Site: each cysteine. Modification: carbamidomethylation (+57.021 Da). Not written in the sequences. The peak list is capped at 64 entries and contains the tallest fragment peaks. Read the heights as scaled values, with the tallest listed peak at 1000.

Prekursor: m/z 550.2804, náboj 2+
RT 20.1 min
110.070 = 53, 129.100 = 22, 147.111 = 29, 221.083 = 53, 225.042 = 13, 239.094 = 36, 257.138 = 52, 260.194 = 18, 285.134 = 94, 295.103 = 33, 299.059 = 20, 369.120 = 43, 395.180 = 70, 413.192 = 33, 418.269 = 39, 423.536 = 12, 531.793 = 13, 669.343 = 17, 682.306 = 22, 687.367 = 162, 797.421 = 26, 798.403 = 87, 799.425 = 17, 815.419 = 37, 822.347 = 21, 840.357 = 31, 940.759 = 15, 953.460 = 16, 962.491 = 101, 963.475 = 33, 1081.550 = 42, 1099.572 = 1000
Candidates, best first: {"HFQPGDASIK": 0.99}
PTMs: none | Molecular formula: C49H74N14O15 | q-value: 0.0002 | Measured neutral mass: 1098.546 Da | Order taken from the database: P4-D6, A7-S8
Matched peaks:
m/z 687.367: y(7)
m/z 962.491: y(9)
m/z 285.134: b(2)
m/z 798.403: y(8)-NH3
m/z 395.180: b(3)-H2O
m/z 110.070: imm. H
m/z 257.138: a(2)
m/z 418.269: y(4)
m/z 815.419: y(8)
m/z 413.192: b(3)
m/z 840.357: b(8)
m/z 147.111: y(1)
m/z 797.421: y(8)-H2O
m/z 682.306: b(6)
m/z 822.347: b(8)-H2O
m/z 260.194: y(2)
m/z 669.343: y(7)-H2O
m/z 953.460: b(9)

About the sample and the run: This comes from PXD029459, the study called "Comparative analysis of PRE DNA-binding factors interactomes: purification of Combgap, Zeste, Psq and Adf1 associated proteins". The sample analysed here came from Drosophila melanogaster. Affinity purification coupled to mass spectrometry was used to identify proteins associated with four Polycomb Response Element DNA-binding factors (Combgap, Psq, Zeste and Adf1) in Drosophila. Nuclear extracts from S2 cells were immunoprecipitated with polyclonal antibodies against each factor or with non-immune rabbit IgG as a control, each in triplicate. Experimental condition: strain: S2 cells; material: nuclear extract; extract: immunoprecipitation eluate. Enzyme: trypsin. The instrument used was Orbitrap Fusion Lumos.